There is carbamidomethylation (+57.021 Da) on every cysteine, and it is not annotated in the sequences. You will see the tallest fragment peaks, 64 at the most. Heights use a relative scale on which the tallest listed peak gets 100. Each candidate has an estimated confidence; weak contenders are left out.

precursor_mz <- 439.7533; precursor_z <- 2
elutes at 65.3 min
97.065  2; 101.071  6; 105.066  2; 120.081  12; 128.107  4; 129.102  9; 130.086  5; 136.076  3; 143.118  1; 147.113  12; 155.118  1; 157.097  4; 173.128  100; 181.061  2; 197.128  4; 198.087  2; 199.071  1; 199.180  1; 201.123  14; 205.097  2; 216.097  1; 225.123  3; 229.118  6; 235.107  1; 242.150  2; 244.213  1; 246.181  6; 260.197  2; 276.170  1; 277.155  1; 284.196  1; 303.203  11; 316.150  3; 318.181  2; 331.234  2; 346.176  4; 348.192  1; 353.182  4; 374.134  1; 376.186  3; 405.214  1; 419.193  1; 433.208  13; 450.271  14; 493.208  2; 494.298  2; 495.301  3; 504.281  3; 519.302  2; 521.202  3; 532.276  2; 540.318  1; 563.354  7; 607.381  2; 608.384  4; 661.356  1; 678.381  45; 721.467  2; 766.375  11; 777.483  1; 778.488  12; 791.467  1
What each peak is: 147.113 (y1) | 246.181 (y2) | 303.203 (y3) | 450.271 (y4) | 563.354 (y5) | 678.381 (y6) | 791.467 (y7) | 201.123 (b2) | 316.150 (b3) | 129.102 (y1-H2O) | 130.086 (y1-NH3) | 661.356 (y6-NH3) | 173.128 (a2) | 205.097 (FG internal) | 229.118 (ID internal) | 318.181 (IFG internal) | 376.186 (DIF internal) | 433.208 (DIFG internal) | 120.081 (imm(F))
First choice: SIDIFGVK (confidence 0.99)
Monoisotopic mass: 877.4909 Da; Precursor mass error: +1.3 ppm; Share of listed intensity explained: 70%; Bonds covered: 7 of 7; Protein match: WD domain containing protein (EHI_148480, C4LT18); Residues: 324-331; Organism: Entamoeba histolytica
Further peaks fit a co-eluting peptide: VGLLYALK, 2+, precursor 438.78. Ions: 157.097 (b2) | 260.197 (y2) | 331.234 (y3) | 494.298 (y4) | 607.381 (y5) | 777.483 (y7)

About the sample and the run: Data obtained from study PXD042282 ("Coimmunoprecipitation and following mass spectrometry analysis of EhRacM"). Taxon: Entamoeba histolytica HM-1:IMSS. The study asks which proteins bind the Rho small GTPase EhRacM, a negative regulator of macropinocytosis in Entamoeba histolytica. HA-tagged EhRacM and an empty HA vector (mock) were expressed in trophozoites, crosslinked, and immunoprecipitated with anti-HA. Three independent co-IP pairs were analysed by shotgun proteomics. The proteins were cleaved with trypsin. Spectrometer: Orbitrap Fusion Lumos.